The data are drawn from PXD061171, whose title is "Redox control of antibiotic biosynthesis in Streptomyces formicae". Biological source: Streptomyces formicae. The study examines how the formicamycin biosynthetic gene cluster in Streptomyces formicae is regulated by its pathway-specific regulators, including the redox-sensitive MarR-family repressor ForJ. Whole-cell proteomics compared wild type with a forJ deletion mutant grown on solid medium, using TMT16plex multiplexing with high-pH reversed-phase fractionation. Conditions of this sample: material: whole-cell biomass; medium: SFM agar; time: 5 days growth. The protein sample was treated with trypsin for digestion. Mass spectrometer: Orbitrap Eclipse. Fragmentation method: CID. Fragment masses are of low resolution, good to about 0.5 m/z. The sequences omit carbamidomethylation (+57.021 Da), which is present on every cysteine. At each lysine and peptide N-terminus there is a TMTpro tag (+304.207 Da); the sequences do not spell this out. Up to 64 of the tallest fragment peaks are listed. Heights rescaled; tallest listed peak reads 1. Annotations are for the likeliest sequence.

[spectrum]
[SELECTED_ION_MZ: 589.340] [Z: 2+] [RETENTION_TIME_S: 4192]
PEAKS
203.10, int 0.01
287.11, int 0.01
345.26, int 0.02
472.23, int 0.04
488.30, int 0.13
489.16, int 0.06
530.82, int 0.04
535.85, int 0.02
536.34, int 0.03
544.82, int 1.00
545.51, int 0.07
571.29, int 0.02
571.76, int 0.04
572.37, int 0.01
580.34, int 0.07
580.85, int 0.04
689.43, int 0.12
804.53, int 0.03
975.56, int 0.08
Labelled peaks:
b(4): 689.43
b(7): 975.56
precursor-H2O^2: 580.34
y(5)-NH3: 472.23
b(5): 804.53
y(6)-NH3: 571.29
y(2): 203.10
Possible identities:
1. ATLVDGNLA | probable
PTMs: only the fixed ones
Elemental formula: C45[13C]7H89N11[15N]2O17
Monoisotopic mass: 1176.6675 Da
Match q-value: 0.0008
From protein: Dihydroorotase (pyrC, A0A291Q459)
Protein positions: 420-428
Precursor neutral mass: 1176.665 Da
Stretches of unproven order: A1-V4, G6-N7, L8-A9